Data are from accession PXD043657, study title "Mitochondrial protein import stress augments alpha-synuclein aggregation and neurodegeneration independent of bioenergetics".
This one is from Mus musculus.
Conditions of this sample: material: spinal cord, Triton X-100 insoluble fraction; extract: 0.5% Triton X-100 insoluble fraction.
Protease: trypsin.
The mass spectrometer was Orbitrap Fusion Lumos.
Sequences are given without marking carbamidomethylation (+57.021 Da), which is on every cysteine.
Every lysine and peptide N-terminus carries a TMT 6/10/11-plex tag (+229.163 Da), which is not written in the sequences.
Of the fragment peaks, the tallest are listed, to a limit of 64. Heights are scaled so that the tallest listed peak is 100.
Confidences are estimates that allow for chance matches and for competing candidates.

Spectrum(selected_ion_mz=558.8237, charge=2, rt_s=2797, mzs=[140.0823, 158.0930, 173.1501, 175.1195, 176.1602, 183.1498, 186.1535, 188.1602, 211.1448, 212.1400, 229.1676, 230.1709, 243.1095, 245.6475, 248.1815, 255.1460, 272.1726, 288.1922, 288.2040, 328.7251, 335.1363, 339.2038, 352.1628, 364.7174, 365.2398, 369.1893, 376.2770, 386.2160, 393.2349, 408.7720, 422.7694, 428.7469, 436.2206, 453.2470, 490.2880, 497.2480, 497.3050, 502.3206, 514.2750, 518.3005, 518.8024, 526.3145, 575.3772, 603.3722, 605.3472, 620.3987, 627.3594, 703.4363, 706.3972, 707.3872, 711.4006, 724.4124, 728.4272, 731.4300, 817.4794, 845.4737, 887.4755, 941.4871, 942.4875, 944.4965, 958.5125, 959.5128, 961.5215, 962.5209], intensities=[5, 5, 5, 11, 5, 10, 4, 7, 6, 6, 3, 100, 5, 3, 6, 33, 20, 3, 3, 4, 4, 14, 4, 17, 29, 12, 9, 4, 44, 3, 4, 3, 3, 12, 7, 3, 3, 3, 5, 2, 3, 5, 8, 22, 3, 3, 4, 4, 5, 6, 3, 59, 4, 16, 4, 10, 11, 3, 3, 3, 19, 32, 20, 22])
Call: YPIQNPR
Reliability: 99%
Not ruled out: nothing close
Elemental formula: C48[13C]4H82N13[15N]O13 | Error: +3.4 ppm | Intensity explained: 65% | Bonds covered: 6 of 6 | Species: Mus musculus | Neutral mass: 1115.633 Da | Stretches of unproven order: none
Assigned peaks:
  158.09 y_1-NH3
  175.12 y_1
  183.15 internal-PI-CO
  211.14 internal-PI
  230.17 tag ion
  243.11 internal-QN
  255.15 y_2-NH3
  272.17 y_2
  339.20 internal-PIQ
  365.24 a_1
  369.19 y_3-NH3
  386.22 y_3
  393.23 b_1
  453.25 internal-PIQN
  490.29 b_2
  497.25 y_4-NH3
  514.28 y_4
  575.38 a_3
  603.37 b_3
  627.36 y_5
  703.44 a_4
  707.39 y_6-NH3
  724.41 y_6
  731.43 b_4
  817.48 a_5
  845.47 b_5